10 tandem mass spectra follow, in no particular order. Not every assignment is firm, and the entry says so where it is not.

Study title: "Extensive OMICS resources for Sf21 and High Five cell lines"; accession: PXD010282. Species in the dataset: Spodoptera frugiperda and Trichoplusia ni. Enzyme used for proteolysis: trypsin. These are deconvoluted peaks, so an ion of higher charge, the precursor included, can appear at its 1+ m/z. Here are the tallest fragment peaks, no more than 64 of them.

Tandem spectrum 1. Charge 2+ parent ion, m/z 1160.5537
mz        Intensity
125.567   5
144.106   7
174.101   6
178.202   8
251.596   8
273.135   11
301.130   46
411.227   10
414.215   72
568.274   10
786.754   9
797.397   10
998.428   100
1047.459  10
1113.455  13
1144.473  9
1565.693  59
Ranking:
- NWLIEVPQNLDPMTDMFEK, 0.90
Molecular formula: C104H158N24O32S2 | Intensity explained: 79%
Marked peaks: 273.135 is a2, 301.130 is b2, 414.215 is b3, 568.274 is internal PQNLD, 998.428 is y8, 1113.455 is y9, 1565.693 is y13

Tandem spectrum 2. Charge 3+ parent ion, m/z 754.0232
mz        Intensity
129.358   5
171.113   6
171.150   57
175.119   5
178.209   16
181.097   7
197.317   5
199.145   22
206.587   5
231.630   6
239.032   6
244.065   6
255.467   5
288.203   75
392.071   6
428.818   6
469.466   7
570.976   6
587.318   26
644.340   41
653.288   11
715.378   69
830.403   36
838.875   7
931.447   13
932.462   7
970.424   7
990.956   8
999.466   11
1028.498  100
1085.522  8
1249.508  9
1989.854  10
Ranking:
- VVTGLDHEFSM[+15.9949]PTDAGPSDIR, 0.99
Molecular formula: C96H150N26O35S | Intensity explained: 75% | Source protein: Protein transport protein sec16 (LOC113494061, A0A7E5VI51)
Marked peaks: 171.113 is internal GL, 171.150 is a2, 175.119 is y1, 199.145 is b2, 288.203 is y2, 587.318 is y5, 644.340 is y6, 715.378 is y7, 830.403 is y8, 931.447 is y9, 1028.498 is y10, 1085.522 is b10

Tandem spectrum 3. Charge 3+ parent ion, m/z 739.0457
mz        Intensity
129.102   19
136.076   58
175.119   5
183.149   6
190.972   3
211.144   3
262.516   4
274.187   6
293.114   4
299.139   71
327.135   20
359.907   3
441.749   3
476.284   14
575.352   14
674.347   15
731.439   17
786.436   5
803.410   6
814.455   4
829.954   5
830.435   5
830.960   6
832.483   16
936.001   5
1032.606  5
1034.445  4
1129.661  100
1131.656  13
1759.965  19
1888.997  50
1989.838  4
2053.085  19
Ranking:
- YYETSQGEKPSLTGVVLTSR, 0.99
Molecular formula: C97H155N25O34 | Intensity explained: 76% | Source protein: General transcription and DNA repair factor IIH helicase subunit XPD (LOC113493797, A0A7E5VH90)
Marked peaks: 136.076 is Imm-Y, 175.119 is y1, 293.114 is internal YE, 299.139 is a2, 327.135 is b2, 476.284 is y4, 575.352 is y5, 731.439 is y7, 786.436 is y15 2+, 829.954 is y16 2+, 832.483 is y8, 936.001 is y18-H2O 2+, 1032.606 is y10, 1129.661 is y11, 1759.965 is y17, 1888.997 is y18

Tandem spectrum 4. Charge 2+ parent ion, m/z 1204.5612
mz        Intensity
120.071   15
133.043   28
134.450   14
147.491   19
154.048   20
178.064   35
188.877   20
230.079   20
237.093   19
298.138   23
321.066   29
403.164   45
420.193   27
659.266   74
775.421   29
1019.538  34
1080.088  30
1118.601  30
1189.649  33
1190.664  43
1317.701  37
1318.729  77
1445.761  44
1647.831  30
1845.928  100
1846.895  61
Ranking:
- LEC[+57.0215]C[+57.0215]PTSDGAGAAVLMSEEAVIK, 0.90
Molecular formula: C99H166N26O37S3 | Intensity explained: 47% | Source protein: Sterol carrier protein 2 (LOC113497353, A0A7E5VWG5)
Marked peaks: 133.043 is Imm-C(cam), 321.066 is internal C[+57.0215]C[+57.0215], 403.164 is b3, 775.421 is y7, 1019.538 is y9, 1118.601 is y10, 1189.649 is y11, 1317.701 is y13, 1445.761 is y15, 1647.831 is y17, 1845.928 is y19

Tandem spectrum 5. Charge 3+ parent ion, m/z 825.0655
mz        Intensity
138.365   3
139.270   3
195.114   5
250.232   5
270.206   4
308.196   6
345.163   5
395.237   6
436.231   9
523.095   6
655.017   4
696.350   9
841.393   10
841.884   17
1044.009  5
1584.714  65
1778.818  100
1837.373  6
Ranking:
- GGSVSPPLPPPPMDDELVHDGFGR, 0.60
- other, 0.40
Marked peaks: 195.114 is internal PP, 308.196 is internal PPL, 436.231 is y4, 841.393 is y15 2+, 1584.714 is y14, 1778.818 is y16

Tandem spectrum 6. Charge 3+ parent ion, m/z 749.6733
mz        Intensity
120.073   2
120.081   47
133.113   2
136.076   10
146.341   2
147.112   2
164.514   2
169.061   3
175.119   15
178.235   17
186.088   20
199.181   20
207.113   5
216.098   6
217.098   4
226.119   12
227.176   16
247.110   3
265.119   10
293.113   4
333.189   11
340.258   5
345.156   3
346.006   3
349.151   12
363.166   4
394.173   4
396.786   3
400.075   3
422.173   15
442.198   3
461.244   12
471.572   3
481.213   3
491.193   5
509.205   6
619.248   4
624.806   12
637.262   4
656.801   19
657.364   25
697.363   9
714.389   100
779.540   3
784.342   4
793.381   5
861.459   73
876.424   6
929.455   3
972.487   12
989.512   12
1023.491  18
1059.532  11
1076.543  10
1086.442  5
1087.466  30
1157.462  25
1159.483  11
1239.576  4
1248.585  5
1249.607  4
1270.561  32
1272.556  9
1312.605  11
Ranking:
- ANYVDVSGEPQFM[+15.9949]ETM[+15.9949]QLR, 0.90
Molecular formula: C95H147N25O34S2 | Intensity explained: 24% | Source protein: Saccharopine dehydrogenase-like oxidoreductase (LOC113496382, A0A7E5VSQ4)
Marked peaks: 120.081 is Imm-F, 136.076 is Imm-Y, 169.061 is b2-NH3, 175.119 is y1, 186.088 is b2, 349.151 is b3, 624.806 is y10-CH4SO 2+, 656.801 is y10 2+, 784.342 is y13-H2O 2+, 793.381 is y6, 876.424 is y7-CH4SO, 1023.491 is y8-CH4SO, 1312.605 is y10

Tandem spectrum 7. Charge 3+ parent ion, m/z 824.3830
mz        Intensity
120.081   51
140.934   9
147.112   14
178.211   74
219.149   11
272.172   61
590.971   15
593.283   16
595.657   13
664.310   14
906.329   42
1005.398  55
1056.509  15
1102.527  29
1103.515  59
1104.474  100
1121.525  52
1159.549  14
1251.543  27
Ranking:
- KESDESDDVVFVSEIQATSEEK, 0.90
Molecular formula: C103H163N25O45 | Intensity explained: 64% | Source protein: E3 SUMO-protein ligase RanBP2-like (LOC113492734, A0A7E5VD10)
Marked peaks: 120.081 is Imm-F, 147.112 is y1, 593.283 is y5, 664.310 is y6, 906.329 is b8, 1005.398 is b9, 1103.515 is y10-H2O, 1104.474 is b10, 1121.525 is y10, 1251.543 is b11

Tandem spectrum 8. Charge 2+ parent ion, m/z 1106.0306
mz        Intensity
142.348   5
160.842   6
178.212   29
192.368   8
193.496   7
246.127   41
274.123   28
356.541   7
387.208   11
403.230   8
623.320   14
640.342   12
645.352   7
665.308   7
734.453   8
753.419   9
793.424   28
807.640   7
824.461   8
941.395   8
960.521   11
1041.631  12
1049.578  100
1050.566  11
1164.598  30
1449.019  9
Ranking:
- C[+57.0215]ILEQM[+15.9949]QQDPQALQDHLK, 0.90
Molecular formula: C92H151N27O32S2 | Intensity explained: 59% | Source protein: Stress-induced-phosphoprotein 1 (LOC113497453, A0A7E5VWU5)
Marked peaks: 246.127 is a2, 274.123 is b2, 387.208 is b3, 623.320 is y5-NH3, 640.342 is y5, 753.419 is y6, 824.461 is y7, 1049.578 is y9, 1164.598 is y10

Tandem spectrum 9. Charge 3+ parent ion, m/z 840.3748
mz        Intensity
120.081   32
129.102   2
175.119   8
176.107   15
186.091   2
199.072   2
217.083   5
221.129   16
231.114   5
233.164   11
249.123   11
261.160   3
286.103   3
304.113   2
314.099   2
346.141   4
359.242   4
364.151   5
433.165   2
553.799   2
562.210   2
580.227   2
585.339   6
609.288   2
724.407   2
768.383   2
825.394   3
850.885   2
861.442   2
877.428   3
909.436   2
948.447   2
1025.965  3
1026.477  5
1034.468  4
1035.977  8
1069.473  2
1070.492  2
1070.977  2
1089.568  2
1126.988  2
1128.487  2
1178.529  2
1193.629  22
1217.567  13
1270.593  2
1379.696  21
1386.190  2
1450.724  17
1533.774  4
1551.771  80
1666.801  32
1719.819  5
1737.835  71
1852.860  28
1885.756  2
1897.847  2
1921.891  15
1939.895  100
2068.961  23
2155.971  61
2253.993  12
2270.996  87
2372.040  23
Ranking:
- FTDSESDADTAGESPMHRPELAR, 0.99
Molecular formula: C103H159N31O41S | Intensity explained: 84% | Source protein: Reticulon-like protein (LOC113497813, A0A7E5VYE6)
Marked peaks: 120.081 is Imm-F, 175.119 is y1, 199.072 is internal TD-H2O, 217.083 is internal TD, 221.129 is a2, 231.114 is b2-H2O, 249.123 is b2, 286.103 is internal TDS-H2O, 304.113 is internal TDS, 346.141 is b3-H2O, 359.242 is y3, 364.151 is b3, 553.799 is y9 2+, 562.210 is b5-H2O, 580.227 is b5, 585.339 is y5, 724.407 is y6-NH3, 825.394 is y15-NH3 2+, 1025.965 is y19-H2O 2+, 1089.568 is y9-NH3, 1126.988 is y21-H2O 2+, 1128.487 is b21-H2O 2+, 1193.629 is y10, 1379.696 is y12, 1450.724 is y13, 1533.774 is y14-H2O, 1551.771 is y14, 1666.801 is y15, 1719.819 is y16-H2O, 1737.835 is y16, 1852.860 is y17, 1921.891 is y18-H2O, 1939.895 is y18, 2155.971 is y20, 2270.996 is y21, 2372.040 is y22

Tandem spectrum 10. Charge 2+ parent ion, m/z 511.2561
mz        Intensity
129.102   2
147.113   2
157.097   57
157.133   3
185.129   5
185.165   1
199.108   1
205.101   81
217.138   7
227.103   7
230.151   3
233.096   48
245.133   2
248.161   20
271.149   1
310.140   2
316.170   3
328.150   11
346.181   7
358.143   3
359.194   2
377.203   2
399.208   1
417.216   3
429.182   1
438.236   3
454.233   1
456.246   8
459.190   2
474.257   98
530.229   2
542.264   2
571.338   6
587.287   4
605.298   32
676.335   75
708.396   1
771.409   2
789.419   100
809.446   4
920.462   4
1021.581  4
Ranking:
- TMIAMPETK, 0.99
Molecular formula: C43H76N10O14S2 | Intensity explained: 87% | Source protein: 3-hydroxyisobutyryl-CoA hydrolase, mitochondrial (LOC113501448, A0A7E5WCM0)
Marked peaks: 129.102 is y1-H2O, 147.113 is y1, 157.133 is internal IA-CO, 185.129 is internal IA, 199.108 is internal PE-CO, 205.101 is a2, 217.138 is internal MI-CO, 227.103 is internal PE, 230.151 is y2-H2O, 233.096 is b2, 245.133 is internal MI, 248.161 is y2, 310.140 is internal PET-H2O, 316.170 is internal MIA, 328.150 is internal PET, 346.181 is b3, 358.143 is internal MPE, 359.194 is y3-H2O, 377.203 is y3, 399.208 is b4-H2O, 417.216 is b4, 429.182 is internal AMPE, 456.246 is y4-H2O, 459.190 is internal MPET, 474.257 is y4, 587.287 is y5-H2O, 605.298 is y5, 676.335 is y6, 771.409 is y7-H2O, 789.419 is y7, 920.462 is y8